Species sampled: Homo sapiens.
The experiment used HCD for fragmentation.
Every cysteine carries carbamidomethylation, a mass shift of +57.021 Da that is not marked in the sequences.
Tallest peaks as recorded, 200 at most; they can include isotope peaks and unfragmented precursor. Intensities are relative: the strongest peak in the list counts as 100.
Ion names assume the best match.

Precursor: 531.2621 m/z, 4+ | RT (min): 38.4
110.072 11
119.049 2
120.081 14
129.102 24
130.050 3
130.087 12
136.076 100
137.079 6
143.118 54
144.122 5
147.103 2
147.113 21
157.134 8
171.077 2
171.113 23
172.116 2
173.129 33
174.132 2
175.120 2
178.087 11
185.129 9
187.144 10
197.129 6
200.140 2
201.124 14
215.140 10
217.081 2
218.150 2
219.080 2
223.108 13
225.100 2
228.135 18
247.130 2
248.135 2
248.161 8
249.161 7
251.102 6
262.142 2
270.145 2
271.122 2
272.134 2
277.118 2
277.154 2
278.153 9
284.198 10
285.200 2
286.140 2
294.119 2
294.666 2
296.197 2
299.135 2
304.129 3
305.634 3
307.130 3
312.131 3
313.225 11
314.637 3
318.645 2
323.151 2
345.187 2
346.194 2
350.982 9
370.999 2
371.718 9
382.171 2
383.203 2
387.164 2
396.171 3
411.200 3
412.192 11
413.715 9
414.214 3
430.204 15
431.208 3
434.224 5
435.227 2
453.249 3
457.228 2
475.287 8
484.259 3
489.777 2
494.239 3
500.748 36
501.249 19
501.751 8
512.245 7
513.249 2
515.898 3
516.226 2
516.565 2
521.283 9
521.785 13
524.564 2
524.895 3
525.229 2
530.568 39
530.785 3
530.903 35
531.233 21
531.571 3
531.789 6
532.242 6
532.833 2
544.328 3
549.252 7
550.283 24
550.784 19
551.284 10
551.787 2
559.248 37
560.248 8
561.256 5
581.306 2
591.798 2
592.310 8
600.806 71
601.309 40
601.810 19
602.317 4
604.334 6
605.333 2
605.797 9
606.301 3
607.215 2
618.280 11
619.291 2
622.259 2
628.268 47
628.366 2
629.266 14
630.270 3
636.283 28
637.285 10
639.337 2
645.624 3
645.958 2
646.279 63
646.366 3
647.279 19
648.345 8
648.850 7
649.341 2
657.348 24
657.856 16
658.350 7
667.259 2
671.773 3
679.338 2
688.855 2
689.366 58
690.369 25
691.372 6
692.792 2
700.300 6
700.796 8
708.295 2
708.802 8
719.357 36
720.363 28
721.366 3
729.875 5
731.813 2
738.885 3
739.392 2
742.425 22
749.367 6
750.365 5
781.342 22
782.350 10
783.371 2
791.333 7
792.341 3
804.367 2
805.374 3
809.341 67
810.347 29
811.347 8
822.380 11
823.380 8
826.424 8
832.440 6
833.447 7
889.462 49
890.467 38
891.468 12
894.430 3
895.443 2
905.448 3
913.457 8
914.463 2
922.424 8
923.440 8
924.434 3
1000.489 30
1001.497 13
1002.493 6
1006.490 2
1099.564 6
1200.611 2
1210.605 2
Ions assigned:
- 147.113: y1
- 278.153: y2
- 592.310: y5
- 689.366: y6
- 345.187: y6++
- 826.424: y7
- 413.715: y7++
- 913.457: y8
- 457.228: y8++
- 1000.489: y9
- 500.748: y9++
- 1099.564: y10
- 550.283: y10++
- 1200.611: y11
- 600.806: y11++
- 657.348: y12++
- 738.885: y13++
- 272.134: b2
- 430.204: b4
- 559.248: b5
- 646.279: b6
- 809.341: b7
- 922.424: b8
- 512.245: b9++
- 129.102: y1-H2O
- 130.087: y1-NH3
- 591.798: y11-H2O++
- 648.345: y12-H2O++
- 729.875: y13-H2O++
- 312.131: b3-NH3
- 412.192: b4-H2O
- 271.122: b5-H2O++
- 628.268: b6-H2O
- 314.637: b6-H2O++
- 791.333: b7-H2O
- 396.171: b7-H2O++
- 618.280: a6
- 894.430: a8
- 173.129: internal-TV-CO
- 187.144: internal-LT-CO
- 197.129: internal-LT-H2O
- 201.124: internal-TV
- 215.140: internal-LT
- 217.081: internal-ES
- 223.108: internal-SY-CO
- 225.100: internal-SH
- 249.161: internal-YL-CO
- 251.102: internal-SY
- 277.154: internal-YL
- 299.135: internal-PNS
- 411.200: internal-VSSH
- 110.072: H immonium
- 136.076: Y immonium
- 137.079: Y immonium isotope
- 174.132: internal-TV-CO isotope
- 414.214: y7++ isotope
- 431.208: b4 isotope
- 501.249: y9++ isotope
- 501.751: y9++ 2nd isotope
- 550.784: y10++ isotope
- 551.284: y10++ 2nd isotope
- 551.787: y10++ 3rd isotope
- 560.248: b5 isotope
- 561.256: b5 2nd isotope
- 601.309: y11++ isotope
- 601.810: y11++ 2nd isotope
- 602.317: y11++ 3rd isotope
- 629.266: b6-H2O isotope
- 630.270: b6-H2O 2nd isotope
- 647.279: b6 isotope
- 648.850: y12-H2O++ isotope
- 657.856: y12++ isotope
- 690.369: y6 isotope
- 691.372: y6 2nd isotope
- 739.392: y13++ isotope
- 792.341: b7-H2O isotope
- 810.347: b7 isotope
- 811.347: b7 2nd isotope
- 914.463: y8 isotope
- 1001.497: y9 isotope
- 1002.493: y9 2nd isotope
Putative IDs:
1. RDGTESYLTVSSHPNSLMK [99%]
Formula: C89H144N26O32S; Error: +1.5 ppm; Bonds covered: 14 of 18; Protein match: Serine/threonine-protein kinase PLK1 (PLK1, P53350); Residues: 456-474; Protein's organism: Homo sapiens; Neutral mass: 2121.019 Da